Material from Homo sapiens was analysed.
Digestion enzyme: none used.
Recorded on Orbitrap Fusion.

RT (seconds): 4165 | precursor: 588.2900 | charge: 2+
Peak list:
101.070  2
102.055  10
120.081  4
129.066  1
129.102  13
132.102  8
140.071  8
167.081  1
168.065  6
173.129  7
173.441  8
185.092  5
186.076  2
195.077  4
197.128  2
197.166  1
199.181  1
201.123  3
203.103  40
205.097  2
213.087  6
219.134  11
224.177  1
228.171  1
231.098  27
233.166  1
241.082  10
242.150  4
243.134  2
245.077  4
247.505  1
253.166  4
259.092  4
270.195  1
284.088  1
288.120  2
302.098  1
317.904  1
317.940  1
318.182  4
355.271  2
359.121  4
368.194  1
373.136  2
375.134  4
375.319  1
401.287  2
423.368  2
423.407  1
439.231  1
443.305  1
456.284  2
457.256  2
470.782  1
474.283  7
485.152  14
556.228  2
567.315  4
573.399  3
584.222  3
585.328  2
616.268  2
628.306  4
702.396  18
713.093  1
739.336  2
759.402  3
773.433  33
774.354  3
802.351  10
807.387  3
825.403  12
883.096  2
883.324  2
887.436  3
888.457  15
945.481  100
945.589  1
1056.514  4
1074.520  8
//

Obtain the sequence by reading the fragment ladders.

Precursor m/z = 588.2900, charge = 2+, neutral mass = 1174.565 Da.

In the y series, reading runs from the C-terminus and begins at water plus a proton (19.018):
y1 205.097: +186.079 = W
y2 318.182: +113.085 = L/I
y3 474.283: +156.101 = R
y5 702.396: +228.113 = possibly D + L/I, or E + V, or M + P
y6 773.433: +71.037 = A
y7 888.457: +115.024 = D
y8 945.481: +57.024 = G
y9 1074.520: +129.039 = E
Beyond the last y ion, up to the whole peptide (MH+): 101.05 = T

b series read N-terminus first; origin at a proton (1.007):
b2 231.098: +230.091 = possibly E + T, or M + V
b3 288.120: +57.022 = G

Result: TEGDA(228.113 Da)RLW, incomplete where a mass is shown. Read L as L or I.

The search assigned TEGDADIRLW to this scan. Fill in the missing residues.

228.113: DI, 228.111 by calculation
The whole peptide comes to 1174.562 Da, against 1174.565 measured.

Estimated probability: 99%
Annotation: 102.055 [immonium E]; 203.103 [a2]; 205.097 [y1]; 213.087 [b2-H2O]; 231.098 [b2]; 270.195 [int(IR)]; 284.088 [int(EGD-H2O)]; 288.120 [b3]; 302.098 [int(EGD)]; 318.182 [y2]; 359.121 [int(GDAD)]; 373.136 [int(EGDA)]; 457.256 [y3-NH3]; 474.283 [y3]; 702.396 [y5]; 773.433 [y6]; 888.457 [y7]; 945.481 [y8]; 1056.514 [y9-H2O]; 1074.520 [y9]